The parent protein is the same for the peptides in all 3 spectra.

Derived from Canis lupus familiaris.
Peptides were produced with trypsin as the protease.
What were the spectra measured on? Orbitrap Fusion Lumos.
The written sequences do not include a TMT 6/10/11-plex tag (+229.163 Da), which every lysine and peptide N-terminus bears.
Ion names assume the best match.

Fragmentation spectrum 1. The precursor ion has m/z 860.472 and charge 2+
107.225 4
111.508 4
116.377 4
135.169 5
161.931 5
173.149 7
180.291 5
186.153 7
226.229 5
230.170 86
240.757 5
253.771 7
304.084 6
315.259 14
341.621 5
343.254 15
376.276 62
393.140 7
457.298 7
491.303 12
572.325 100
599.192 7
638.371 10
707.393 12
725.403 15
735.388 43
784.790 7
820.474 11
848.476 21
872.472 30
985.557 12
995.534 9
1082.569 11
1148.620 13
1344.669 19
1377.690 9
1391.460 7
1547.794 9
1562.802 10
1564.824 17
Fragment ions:
376.276 y1 +K
491.303 y2 +D
638.371 y3 +F
725.403 y4 +S
872.472 y5 +F
985.557 y6 +I
1148.620 y7 +Y
1377.690 y9 +ND
343.254 b1 +L
457.298 b2 +N
572.325 b3 +D
735.388 b4 +Y
848.476 b5 +I
995.534 b6 +F
1082.569 b7 +S
1344.669 b9 +FD
707.393 y4-H2O
315.259 a1
820.474 a5
393.140 NDY internal
230.170 whole tag
Matches:
1. LNDYIFSFDK, confident, 99%

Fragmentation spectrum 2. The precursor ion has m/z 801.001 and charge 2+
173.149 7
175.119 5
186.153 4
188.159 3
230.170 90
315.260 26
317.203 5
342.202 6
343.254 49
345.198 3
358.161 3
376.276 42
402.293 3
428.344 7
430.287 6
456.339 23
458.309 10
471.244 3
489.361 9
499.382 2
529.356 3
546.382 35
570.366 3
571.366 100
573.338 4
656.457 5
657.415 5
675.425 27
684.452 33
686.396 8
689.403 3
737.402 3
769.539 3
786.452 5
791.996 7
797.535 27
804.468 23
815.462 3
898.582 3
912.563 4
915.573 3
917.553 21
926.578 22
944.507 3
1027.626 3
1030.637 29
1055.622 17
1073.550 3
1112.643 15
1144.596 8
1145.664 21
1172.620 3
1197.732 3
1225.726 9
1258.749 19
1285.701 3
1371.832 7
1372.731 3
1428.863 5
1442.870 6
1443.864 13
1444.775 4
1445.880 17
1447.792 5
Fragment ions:
376.276 y1 +K
489.361 y2 +L
546.382 y3 +G
675.425 y4 +E
804.468 y5 +E
917.553 y6 +L
1030.637 y7 +L
1145.664 y8 +D
573.338 y8++
1258.749 y9 +I
343.254 b1 +L
456.339 b2 +I
571.366 b3 +D
684.452 b4 +L
797.535 b5 +L
926.578 b6 +E
1055.622 b7 +E
1112.643 b8 +G
1225.726 b9 +L
529.356 y3-NH3
657.415 y4-H2O
786.452 y5-H2O
315.260 a1
428.344 a2
656.457 a4
769.539 a5
898.582 a6
1027.626 a7
1197.732 a9
791.996 precursor-H2O++
342.202 IDL internal
471.244 DLLE internal
230.170 whole tag
Matches:
1. LIDLLEEGLK, confident, 99%

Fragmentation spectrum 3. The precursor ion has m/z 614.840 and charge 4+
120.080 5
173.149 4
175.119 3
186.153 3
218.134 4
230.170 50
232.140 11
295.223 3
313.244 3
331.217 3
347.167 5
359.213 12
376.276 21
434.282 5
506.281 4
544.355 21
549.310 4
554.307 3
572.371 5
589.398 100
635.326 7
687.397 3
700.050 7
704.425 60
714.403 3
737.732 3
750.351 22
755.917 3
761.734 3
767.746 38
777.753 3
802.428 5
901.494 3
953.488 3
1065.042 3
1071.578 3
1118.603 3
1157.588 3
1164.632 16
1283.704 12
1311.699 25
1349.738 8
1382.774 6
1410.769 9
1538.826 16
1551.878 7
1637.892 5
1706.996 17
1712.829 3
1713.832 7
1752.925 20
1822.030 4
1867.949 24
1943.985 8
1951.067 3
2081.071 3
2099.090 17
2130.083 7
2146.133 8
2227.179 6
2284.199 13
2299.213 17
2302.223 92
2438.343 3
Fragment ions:
376.276 y1 +K
589.398 y3 +GR
704.425 y4 +D
1349.738 y10
1706.996 y11 +K
1822.030 y12 +D
1951.067 y13 +E
700.050 y14+++ +F
359.213 b1 +E
506.281 b2 +F
635.326 b3 +E
750.351 b4 +D
554.307 b5++ +K
1164.632 b6 +G
1311.699 b7 +F
1410.769 b8 +V
1538.826 b9 +Q
1637.892 b10 +V
1752.925 b11 +D
1867.949 b12 +D
2081.071 b14 +GR
572.371 y3-NH3
687.397 y4-NH3
802.428 y5-NH3
901.494 y6-NH3
331.217 a1
1283.704 a7
1382.774 a8
120.080 immonium F
230.170 whole tag
Matches:
1. EFEDKGFVQVDDGRK, confident, 99%

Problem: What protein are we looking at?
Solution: Arginine--tRNA ligase, cytoplasmic (RARS1, A0A8C0Q2E6).

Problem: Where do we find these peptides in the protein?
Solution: EFEDKGFVQVDDGRK (348-362), LIDLLEEGLK (462-471), LNDYIFSFDK (513-522).

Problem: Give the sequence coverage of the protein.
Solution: Out of 660 residues, 35; that is 5%.